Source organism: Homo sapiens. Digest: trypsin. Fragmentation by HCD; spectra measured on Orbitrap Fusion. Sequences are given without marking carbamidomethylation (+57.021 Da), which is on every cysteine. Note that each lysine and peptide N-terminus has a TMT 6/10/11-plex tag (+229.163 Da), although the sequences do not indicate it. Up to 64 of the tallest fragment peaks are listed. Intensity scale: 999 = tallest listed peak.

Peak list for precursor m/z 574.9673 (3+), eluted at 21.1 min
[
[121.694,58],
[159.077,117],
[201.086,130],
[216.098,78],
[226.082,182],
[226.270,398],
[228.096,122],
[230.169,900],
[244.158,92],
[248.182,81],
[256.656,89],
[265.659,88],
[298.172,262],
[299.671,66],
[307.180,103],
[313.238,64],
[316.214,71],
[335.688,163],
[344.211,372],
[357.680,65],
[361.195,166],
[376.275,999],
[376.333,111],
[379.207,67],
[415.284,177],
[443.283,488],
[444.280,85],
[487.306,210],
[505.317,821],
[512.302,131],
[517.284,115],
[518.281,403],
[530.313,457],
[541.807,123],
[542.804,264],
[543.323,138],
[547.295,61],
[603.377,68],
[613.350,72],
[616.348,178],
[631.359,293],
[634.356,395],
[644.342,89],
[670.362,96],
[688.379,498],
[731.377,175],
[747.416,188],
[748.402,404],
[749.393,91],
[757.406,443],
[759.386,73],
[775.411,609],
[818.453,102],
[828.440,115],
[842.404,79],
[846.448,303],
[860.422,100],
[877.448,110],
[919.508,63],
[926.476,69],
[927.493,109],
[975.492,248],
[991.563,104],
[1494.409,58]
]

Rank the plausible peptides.
NVSTGSAENEEK
Match confidence: secure

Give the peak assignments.
376.275  y1
230.169  tag ion
505.317  y2
775.411  b6
688.379  b5
443.283  b2
530.313  b3
757.406  b6-H2O
748.402  y4
634.356  y3
344.211  b1
846.448  b7
631.359  b4
975.492  b8
487.306  y2-H2O
747.416  a6
616.348  y3-H2O
415.284  a2
731.377  y4-NH3
512.302  b3-H2O
201.086  internal AE
159.077  internal TG
828.440  b7-H2O
877.448  y5
818.453  a7
860.422  y5-NH3
244.158  y2-H2O++
216.098  internal GSA
613.350  b4-H2O
316.214  a1

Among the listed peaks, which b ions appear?
b1, b2, b3, b4, b5, b6, b7 and b8.

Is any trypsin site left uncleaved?
No, none.

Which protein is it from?
C-Jun-amino-terminal kinase-interacting protein 4 (SPAG9, O60271), residues 327 to 338.

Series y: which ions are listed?
y1, y2, y3, y4 and y5.